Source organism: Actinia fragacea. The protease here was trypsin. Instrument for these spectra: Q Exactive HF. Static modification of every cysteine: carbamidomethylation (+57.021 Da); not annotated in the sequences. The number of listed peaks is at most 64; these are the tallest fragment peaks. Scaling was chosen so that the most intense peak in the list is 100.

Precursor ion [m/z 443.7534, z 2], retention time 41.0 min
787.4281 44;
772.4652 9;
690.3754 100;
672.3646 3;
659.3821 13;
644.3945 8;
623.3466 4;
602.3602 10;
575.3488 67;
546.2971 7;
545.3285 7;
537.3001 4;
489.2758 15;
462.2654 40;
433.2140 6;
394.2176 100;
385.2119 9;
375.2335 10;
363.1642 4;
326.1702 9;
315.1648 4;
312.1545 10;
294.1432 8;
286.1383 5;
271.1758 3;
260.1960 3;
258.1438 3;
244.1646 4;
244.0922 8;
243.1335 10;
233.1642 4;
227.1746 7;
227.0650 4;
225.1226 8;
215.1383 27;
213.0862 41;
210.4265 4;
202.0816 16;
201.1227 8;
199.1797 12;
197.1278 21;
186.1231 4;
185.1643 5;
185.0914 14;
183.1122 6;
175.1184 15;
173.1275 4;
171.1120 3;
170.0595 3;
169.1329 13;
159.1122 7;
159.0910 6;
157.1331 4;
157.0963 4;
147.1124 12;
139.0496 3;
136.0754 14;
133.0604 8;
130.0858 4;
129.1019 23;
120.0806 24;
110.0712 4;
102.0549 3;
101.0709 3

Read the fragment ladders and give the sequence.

The precursor has m/z 443.7534 and charge 2+, which gives a neutral mass of 885.492 Da.

y series, reading in from the C-terminus, initial value water plus a proton (19.018):
y1 175.1184: +156.1006 = R
y3 375.2335: +200.1151 = maybe L/I + S, or T + V; order not shown
y4 462.2654: +87.0319 = S
y5 575.3488: +113.0834 = L/I
y6 690.3754: +115.0266 = D
y7 787.4281: +97.0527 = P
MH+ minus the last y ion: 99.07 = V

Take a proton (1.007) as the start and read the b series from the N-terminus:
b2 197.1278: +196.1205 = maybe P + V; order not shown
b3 312.1545: +115.0267 = D

Result: VPDLS[200.1151 Da]R, incomplete where a mass is shown. Leu and Ile weigh the same, so both are written L.

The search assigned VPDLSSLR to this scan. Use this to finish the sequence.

200.1151 Da is SL, whose residues add up to 200.116.
Calculated mass 885.492 Da; observed 885.492 Da.

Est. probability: 0.99
Assigned peaks: 394.2176 y7^2+; 690.3754 y6; 575.3488 y5; 787.4281 y7; 213.0862 internal PD; 462.2654 y4; 197.1278 b2; 175.1184 y1; 185.0914 internal PD-CO; 169.1329 a2; 375.2335 y3; 312.1545 b3; 385.2119 y7-H2O^2+; 326.1702 internal PDL; 294.1432 b3-H2O; 201.1227 internal LS; 183.1122 internal LS-H2O; 173.1275 internal LS-CO; 271.1758 y2-NH3; 672.3646 y6-H2O